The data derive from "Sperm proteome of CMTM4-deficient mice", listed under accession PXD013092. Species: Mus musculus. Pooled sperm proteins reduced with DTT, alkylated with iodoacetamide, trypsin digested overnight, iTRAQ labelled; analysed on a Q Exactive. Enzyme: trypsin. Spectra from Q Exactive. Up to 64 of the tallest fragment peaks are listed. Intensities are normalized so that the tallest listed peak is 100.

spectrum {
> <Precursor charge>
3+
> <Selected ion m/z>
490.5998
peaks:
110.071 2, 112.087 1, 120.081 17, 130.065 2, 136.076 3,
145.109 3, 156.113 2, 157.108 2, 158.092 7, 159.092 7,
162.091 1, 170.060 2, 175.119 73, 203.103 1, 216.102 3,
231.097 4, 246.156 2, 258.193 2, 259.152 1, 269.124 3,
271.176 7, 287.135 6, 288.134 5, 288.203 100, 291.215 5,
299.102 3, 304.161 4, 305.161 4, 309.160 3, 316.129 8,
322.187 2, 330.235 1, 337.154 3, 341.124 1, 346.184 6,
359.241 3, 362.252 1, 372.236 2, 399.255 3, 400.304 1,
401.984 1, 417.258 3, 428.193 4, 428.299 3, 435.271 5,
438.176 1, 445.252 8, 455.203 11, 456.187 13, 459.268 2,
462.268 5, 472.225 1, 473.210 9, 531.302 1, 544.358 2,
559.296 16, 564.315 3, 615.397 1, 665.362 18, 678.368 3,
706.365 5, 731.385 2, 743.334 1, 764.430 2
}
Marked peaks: 175.119 (y1 +R); 322.187 (y2 +F); 435.271 (y3 +I); 564.315 (y4 +E); 665.362 (y5 +T); 764.430 (y6 +V); 346.184 (b2 +(+144.10)-SN); 445.252 (b3 +V); 559.296 (b4 +N); 706.365 (b5 +F); 157.108 (y1-H2O); 158.092 (y1-NH3); 305.161 (y2-NH3); 417.258 (a3); 531.302 (a4); 678.368 (a5); 112.087 (imm(R-NH3)); 120.081 (imm(F)); 145.109 (tag ion)
Call: (+144.10)-SNVNFVTEIFR
Chance of being right: 99%
Molecular formula: C64[13C]3H104N17[15N]O19
Error: -1.4 ppm
Intensity explained: 42%
Cleavages seen: 9 of 10
Source protein: Ral GTPase-activating protein subunit alpha-1 (Ralgapa1, Q6GYP7)
Observed mass: 1468.778 Da
Order not fixed by the main ion series: S1-N2